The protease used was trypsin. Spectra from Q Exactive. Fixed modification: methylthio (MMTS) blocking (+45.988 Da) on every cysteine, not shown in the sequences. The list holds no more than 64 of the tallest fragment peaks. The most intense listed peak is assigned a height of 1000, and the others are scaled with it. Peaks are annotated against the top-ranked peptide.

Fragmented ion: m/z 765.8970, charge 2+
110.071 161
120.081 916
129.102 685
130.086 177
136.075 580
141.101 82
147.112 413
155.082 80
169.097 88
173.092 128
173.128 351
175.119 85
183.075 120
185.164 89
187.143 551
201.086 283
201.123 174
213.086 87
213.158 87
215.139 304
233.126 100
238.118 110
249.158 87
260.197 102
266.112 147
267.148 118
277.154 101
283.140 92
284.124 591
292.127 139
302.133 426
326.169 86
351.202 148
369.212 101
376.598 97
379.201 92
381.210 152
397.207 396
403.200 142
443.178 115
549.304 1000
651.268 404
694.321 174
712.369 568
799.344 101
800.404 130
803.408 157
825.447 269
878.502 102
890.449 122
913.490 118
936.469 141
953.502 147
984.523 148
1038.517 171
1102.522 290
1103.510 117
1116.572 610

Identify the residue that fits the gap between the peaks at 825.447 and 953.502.
The observed gap, 128.055, agrees with the residue mass of glutamine (Q), 128.059.

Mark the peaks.
120.08 = immonium F, 129.10 = y(1)-H2O, 130.09 = y(1)-NH3, 136.08 = immonium Y, 141.10 = internal PA-CO, 147.11 = y(1), 169.10 = internal PA, 173.09 = a(2), 183.08 = b(2)-H2O, 187.14 = internal TI-CO, 201.09 = b(2), 215.14 = internal TI, 277.15 = y(2)-NH3, 284.12 = b(3)-H2O, 292.13 = internal YQ, 302.13 = b(3), 381.21 = y(3), 397.21 = b(4)-H2O, 549.30 = y(5), 712.37 = y(6), 825.45 = y(7), 936.47 = y(8)-NH3, 953.50 = y(8), 1116.57 = y(9)

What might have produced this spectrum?
EATIYQIYPASFK [99%]

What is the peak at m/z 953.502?
m/z 953.502 corresponds to y(8), i.e. the last 8 residues (QIYPASFK), charge 1+.

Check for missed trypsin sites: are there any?
Zero missed sites.